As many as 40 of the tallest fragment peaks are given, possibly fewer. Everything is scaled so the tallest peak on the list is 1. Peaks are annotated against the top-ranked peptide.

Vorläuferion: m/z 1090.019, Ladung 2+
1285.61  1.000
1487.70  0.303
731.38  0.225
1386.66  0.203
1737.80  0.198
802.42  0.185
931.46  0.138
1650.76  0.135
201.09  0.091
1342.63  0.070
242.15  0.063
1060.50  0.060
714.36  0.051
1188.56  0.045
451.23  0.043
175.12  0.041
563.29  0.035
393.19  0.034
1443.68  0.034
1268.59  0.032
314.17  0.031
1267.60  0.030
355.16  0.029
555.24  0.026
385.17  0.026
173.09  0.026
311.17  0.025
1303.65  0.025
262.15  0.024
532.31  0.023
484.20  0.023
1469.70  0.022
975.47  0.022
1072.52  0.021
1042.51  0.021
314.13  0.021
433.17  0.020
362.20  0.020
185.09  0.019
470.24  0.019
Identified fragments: [(175.12, "y1"), (262.15, "y2"), (393.19, "y3"), (563.29, "y5"), (731.38, "y7"), (802.42, "y8"), (931.46, "y9"), (1060.50, "y10"), (1188.56, "y11"), (1285.61, "y12"), (1386.66, "y13"), (1487.70, "y14"), (1650.76, "y15"), (1737.80, "y16"), (201.09, "b2"), (314.17, "b3"), (714.36, "y7-NH3"), (1042.51, "y10-H2O"), (1267.60, "y12-H2O"), (1268.59, "y12-NH3"), (1469.70, "y14-H2O"), (173.09, "a2"), (242.15, "int. LQ"), (355.16, "int. PQE"), (470.24, "int. PAGLM"), (484.20, "int. PQEE"), (555.24, "int. PQEEA")]
Best hit: AELQSYTTPQEEAPAGLMSR
Reliability: almost certain
Mods: none
Theoretical neutral mass: 2178.0263 Da
Intensity explained: 89%
Cleavages seen: 16 of 19
From protein: Rho GDP-dissociation inhibitor 3 (g.39316, A0A1B6GY15)
Location: 149-168
Order taken from the database: A1-E2, P14-A15, G16-L17

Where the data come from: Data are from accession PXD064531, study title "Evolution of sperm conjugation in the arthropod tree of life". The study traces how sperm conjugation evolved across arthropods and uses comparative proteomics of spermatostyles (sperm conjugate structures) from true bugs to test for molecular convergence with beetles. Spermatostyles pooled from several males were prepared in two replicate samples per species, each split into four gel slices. Experimental condition: organism: Cuerna striata; material: spermatostyles (pooled from several males); extract: SDS-PAGE gel slice, in-gel tryptic digest; fraction: gel slice 3. The peptides come from proteins digested with trypsin. These spectra were measured on Orbitrap Fusion Lumos.